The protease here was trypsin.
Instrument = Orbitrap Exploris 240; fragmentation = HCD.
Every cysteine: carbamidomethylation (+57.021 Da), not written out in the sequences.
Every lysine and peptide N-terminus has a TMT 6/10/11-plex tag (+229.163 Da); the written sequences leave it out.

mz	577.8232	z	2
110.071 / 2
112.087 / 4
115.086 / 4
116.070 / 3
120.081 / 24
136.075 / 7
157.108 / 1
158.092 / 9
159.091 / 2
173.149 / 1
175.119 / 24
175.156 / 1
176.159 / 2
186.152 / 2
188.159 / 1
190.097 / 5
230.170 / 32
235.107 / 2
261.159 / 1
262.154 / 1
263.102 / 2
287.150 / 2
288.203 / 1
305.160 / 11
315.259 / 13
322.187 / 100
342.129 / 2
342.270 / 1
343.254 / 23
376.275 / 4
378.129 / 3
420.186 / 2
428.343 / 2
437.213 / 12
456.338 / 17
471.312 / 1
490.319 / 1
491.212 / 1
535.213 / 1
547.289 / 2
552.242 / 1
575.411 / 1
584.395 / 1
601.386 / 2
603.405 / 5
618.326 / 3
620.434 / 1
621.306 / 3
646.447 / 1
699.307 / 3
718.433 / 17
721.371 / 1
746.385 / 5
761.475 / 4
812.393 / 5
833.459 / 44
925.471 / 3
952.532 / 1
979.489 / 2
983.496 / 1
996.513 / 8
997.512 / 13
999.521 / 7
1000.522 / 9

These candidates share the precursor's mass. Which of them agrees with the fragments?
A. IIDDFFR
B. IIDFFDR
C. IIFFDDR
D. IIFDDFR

Option: D; peptide: IIFDDFR.

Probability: 0.99
Marked peaks: 322.187 y2, 833.459 b5, 230.170 whole tag, 120.081 imm(F), 175.119 y1, 343.254 b1, 456.338 b2, 718.433 b4, 315.259 a1, 437.213 y3, 305.160 y2-NH3, 158.092 y1-NH3, 812.393 y6, 603.405 b3, 112.087 imm(R-NH3), 699.307 y5, 378.129 int(FDD), 428.343 a2, 235.107 int(FD-CO), 420.186 y3-NH3, 263.102 int(FD), 535.213 y4-NH3, 491.212 int(IFDD), 157.108 y1-H2O, 552.242 y4, 261.159 int(IF), 575.411 a3